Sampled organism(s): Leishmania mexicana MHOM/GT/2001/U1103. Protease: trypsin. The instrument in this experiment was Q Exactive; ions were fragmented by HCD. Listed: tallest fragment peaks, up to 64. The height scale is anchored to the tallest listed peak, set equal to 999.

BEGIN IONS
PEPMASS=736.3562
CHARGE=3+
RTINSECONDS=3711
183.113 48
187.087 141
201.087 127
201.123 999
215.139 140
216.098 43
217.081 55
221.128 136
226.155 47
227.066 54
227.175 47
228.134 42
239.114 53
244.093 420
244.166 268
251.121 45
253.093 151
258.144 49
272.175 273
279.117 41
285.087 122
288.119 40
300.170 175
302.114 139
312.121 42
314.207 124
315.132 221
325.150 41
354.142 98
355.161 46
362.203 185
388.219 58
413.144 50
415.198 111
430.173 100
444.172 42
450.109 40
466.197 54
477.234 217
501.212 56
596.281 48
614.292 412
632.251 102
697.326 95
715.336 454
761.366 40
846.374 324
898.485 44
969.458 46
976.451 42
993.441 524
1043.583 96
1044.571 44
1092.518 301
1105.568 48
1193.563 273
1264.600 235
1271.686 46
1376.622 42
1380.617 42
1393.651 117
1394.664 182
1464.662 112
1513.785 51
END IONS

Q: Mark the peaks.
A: y3 = 362.20, y4 = 477.23, y4 2+ = 239.11, y5 = 614.29, y6 = 715.34, y7 = 846.37, y8 = 993.44, y9 = 1092.52, y10 = 1193.56, y11 = 1264.60, y12 = 1393.65, y12 2+ = 697.33, y13 = 1464.66, b2 = 201.12, b3 = 314.21, y2-NH3 = 258.14, y5-H2O = 596.28, y12-NH3 = 1376.62, b2-H2O = 183.11, int AE = 201.09, int SQ = 216.10, int DQ = 244.09, int FM-CO = 251.12, int HD = 253.09, int LW-CO = 272.18, int FM = 279.12, int LW = 300.17, int WD = 302.11, int DQA = 315.13, int THD = 354.14, int LWD = 415.20, int WDQ = 430.17, int DQAE = 444.17, int WDQA = 501.21, y12 iso1 = 1394.66

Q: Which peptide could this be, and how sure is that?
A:
  TVLWDQAEATVFMTHDSQK	99%

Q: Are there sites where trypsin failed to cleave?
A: None present.